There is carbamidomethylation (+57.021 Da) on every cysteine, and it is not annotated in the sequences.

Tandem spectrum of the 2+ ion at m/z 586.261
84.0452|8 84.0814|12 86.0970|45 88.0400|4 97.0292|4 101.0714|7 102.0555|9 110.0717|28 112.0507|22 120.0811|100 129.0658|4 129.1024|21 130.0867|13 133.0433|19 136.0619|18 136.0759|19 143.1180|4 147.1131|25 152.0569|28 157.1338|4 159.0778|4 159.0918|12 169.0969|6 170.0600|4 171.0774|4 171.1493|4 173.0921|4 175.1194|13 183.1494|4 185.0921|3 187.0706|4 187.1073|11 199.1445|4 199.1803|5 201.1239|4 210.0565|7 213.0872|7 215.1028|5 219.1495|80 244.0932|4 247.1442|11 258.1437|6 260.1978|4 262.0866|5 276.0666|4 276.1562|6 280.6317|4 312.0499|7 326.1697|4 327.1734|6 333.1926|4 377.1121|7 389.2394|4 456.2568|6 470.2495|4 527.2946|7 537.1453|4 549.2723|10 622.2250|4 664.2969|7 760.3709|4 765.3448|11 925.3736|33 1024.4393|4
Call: FVCTDCLEK
Certainty: 99%
Chemical formula: C49H78N12O17S2
Calculated monoisotopic mass: 1170.5049 Da
Matched intensity: 60%
Protein match: Ig-like domain-containing protein (igcm-3, A0A8S4QC16)
Organism: Caenorhabditis elegans
Residues whose order the peaks leave open: none
Marked peaks:
120.0811: Imm-F
219.1495: a2
86.0970: Imm-L/I
925.3736: y7
147.1131: y1
129.1024: y1-H2O
133.0433: Imm-C(cam)
130.0867: y1-NH3
84.0814: Imm-K-NH3
765.3448: y6
247.1442: b2
549.2723: y4
102.0555: Imm-E
84.0452: Imm-E-H2O
664.2969: y5
377.1121: int(CTD)
276.1562: y2
258.1437: y2-H2O
262.0866: int(CT)
1024.4393: y8
537.1453: int(CTDC)
389.2394: y3
276.0666: int(DC)
88.0400: Imm-D

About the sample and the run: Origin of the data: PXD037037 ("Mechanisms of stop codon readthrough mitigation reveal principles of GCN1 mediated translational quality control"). The study's record names Caenorhabditis elegans and Homo sapiens. The peptides come from proteins digested with trypsin. Data were collected with HCD fragmentation on Q Exactive HF.